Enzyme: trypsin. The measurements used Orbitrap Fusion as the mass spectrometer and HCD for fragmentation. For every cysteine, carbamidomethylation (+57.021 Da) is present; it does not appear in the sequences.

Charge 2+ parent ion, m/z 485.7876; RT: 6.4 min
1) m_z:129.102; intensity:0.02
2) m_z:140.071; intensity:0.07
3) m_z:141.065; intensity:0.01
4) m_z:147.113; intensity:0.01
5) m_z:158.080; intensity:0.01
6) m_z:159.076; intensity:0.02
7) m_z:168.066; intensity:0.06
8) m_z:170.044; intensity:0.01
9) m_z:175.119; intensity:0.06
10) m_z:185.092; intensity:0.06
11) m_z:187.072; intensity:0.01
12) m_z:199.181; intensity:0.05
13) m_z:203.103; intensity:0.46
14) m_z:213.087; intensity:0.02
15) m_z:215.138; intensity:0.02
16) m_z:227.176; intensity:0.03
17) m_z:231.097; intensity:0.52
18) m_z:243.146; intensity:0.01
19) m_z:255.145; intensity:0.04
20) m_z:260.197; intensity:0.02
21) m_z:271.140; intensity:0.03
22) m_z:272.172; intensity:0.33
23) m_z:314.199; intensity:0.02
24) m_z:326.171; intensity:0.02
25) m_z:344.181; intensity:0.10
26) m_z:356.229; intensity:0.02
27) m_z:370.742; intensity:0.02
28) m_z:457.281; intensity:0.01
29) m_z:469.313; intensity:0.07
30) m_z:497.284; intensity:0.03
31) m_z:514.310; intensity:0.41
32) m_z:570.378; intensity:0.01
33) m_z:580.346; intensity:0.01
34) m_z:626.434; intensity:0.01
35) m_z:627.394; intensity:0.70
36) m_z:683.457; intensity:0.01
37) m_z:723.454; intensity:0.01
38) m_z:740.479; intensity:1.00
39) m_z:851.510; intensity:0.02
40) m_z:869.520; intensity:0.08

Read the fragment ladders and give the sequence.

The 2+ precursor ion, m/z 485.7876, has neutral mass 969.561 Da.

y ladder, read from the C-terminal end, beginning with water plus a proton (19.018):
y1 175.119: +156.101 = R
y2 272.172: +97.053 = P
y 514.310: +242.138 = a gap that could be E + L/I, or K + N
y 627.394: +113.084 = L/I
y 740.479: +113.085 = L/I
y 869.520: +129.041 = E
The whole peptide (MH+) lies 101.05 above the last y ion, matching T

b ladder from the N-terminus, baseline proton = 1.007:
b2 231.097: +230.090 = a gap that could be E + T, or M + V
b3 344.181: +113.084 = L/I

So far the sequence reads TELL<242.138>PR, with masses in place of the unread parts. Mass does not tell L from I, so L stands for either.

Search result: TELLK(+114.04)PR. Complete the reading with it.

Gap 242.138 -> K(+114.04) (242.138)
Peptide mass: 969.561 Da (calculated).

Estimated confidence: confident, 99%
Peak annotations:
175.119 y1
199.181 LL-CO internal
203.103 a2
213.087 b2-H2O
227.176 LL internal
231.097 b2
255.145 y2-NH3
272.172 y2
314.199 y4^2
326.171 b3-H2O
344.181 b3
356.229 LK(+114.04) internal
370.742 y5^2
469.313 LLK(+114.04) internal
497.284 y3-NH3
514.310 y3
627.394 y4
723.454 y5-NH3
740.479 y5
851.510 y6-H2O
869.520 y6